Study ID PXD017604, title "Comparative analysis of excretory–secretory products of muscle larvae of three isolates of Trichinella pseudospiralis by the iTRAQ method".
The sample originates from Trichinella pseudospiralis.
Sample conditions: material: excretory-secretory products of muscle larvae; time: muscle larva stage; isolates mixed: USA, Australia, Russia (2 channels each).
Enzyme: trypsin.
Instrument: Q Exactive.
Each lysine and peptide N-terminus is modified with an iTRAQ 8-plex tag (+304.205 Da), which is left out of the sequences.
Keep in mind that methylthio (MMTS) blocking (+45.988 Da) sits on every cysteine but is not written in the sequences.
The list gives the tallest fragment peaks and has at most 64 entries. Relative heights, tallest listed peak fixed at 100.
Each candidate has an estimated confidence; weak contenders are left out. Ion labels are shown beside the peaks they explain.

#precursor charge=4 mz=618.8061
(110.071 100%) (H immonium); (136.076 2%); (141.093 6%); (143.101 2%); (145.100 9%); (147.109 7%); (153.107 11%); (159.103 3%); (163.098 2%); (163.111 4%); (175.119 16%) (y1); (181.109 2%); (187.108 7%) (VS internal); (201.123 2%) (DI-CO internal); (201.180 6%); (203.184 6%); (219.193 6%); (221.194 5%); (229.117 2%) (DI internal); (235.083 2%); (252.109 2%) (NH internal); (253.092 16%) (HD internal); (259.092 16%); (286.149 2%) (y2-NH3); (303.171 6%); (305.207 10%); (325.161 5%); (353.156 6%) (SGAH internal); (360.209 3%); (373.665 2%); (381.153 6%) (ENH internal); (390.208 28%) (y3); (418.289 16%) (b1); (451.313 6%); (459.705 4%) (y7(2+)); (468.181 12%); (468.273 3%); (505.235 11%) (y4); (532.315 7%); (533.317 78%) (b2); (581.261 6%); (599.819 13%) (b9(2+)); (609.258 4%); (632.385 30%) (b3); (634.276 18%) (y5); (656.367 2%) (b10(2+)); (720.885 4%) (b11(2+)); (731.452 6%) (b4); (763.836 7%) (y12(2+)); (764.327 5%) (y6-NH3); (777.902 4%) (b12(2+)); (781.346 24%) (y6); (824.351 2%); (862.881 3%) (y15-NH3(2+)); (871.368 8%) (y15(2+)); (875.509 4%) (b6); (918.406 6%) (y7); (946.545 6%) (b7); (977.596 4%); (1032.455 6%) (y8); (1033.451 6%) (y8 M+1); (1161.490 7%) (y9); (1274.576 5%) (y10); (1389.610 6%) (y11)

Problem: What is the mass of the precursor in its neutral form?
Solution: A neutral mass of 2471.195 Da follows from (m/z − 1.00728) × 4.

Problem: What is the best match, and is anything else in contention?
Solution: IDVVSGAHDIENHFEDSQR
Confidence: almost certain

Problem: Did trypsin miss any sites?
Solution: The peptide contains none.

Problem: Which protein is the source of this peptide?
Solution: Transmembrane protease serine 9 (Tmprss9, A0A0V0Y9R9), residues 105 to 123.

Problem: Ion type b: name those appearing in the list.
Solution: b1, b2, b3, b4, b6, b7, b9, b10, b11 and b12.

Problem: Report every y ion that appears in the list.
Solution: y1, y3, y4, y5, y6, y7, y8, y9, y10, y11, y12 and y15.